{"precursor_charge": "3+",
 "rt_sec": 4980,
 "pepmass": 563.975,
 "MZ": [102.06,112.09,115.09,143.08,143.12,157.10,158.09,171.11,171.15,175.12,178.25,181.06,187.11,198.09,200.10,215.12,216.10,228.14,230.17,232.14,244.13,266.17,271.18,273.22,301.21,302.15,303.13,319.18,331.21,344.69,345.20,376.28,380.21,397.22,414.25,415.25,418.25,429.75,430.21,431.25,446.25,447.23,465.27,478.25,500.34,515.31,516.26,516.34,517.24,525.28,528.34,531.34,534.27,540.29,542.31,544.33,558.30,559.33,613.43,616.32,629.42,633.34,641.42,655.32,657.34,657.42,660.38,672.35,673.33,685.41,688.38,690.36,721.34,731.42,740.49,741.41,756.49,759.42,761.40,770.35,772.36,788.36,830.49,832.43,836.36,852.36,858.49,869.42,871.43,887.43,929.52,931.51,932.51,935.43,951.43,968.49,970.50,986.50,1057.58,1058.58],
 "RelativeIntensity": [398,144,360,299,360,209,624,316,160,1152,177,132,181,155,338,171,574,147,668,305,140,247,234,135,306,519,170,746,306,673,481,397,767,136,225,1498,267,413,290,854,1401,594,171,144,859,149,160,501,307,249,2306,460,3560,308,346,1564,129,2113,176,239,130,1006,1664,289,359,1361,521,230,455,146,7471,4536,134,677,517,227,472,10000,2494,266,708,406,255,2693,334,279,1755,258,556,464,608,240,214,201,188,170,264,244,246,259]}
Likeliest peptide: [+229.1629]-DTIEAVAAGVSQSGR [99%]
Monoisotopic mass: 1688.8896 Da
Explained intensity: 68%
Protein match: Methyl-accepting chemotaxis sensory transducer (Dhaf_4516, B8FWL9)
Position in protein: 238-252
Stretches of unproven order: none
Peak assignments: 759.42 (b5), 688.38 (b4), 690.36 (y7), 534.27 (y5), 832.43 (y9), 761.40 (y8), 559.33 (b3), 858.49 (b6), 446.25 (b2), 175.12 (y1), 633.34 (y6), 319.18 (y3), 731.42 (a5), 230.17 (tag ion), 158.09 (y1-NH3), 929.52 (b7), 447.23 (y4), 216.10 (int SQ), 660.38 (a4), 302.15 (y3-NH3), 345.20 (b1), 531.34 (a3), 673.33 (y7-NH3), 102.06 (Imm-E), 143.12 (int AV-CO), 115.09 (int AA-CO), 200.10 (int AAG), 171.11 (int AV), 517.24 (y5-NH3), 232.14 (y2), 143.08 (int AA), 430.21 (y4-NH3), 418.25 (a2), 1058.58 (b9 M+1), 830.49 (a6), 1057.58 (b9), 672.35 (y7-H2O), 741.41 (b5-H2O), 157.10 (int GV), 187.11 (int VS), 215.12 (y2-NH3), 303.13 (int SQS), 516.26 (y5-H2O), 198.09 (int SQ-H2O), 228.14 (int AGV), 112.09 (Imm-R-NH3), 244.13 (int GVS), 558.30 (precursor-NH3^3+)

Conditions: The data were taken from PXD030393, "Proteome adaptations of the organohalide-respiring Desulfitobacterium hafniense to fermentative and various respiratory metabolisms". Species sampled: Desulfitobacterium hafniense DCB-2. Sample conditions: strain: DCB-2; material: cells; extract: OFF-Gel peptide fraction; fraction: 01. Proteins were subjected to digestion with trypsin. Measured on Orbitrap Fusion Lumos (HCD).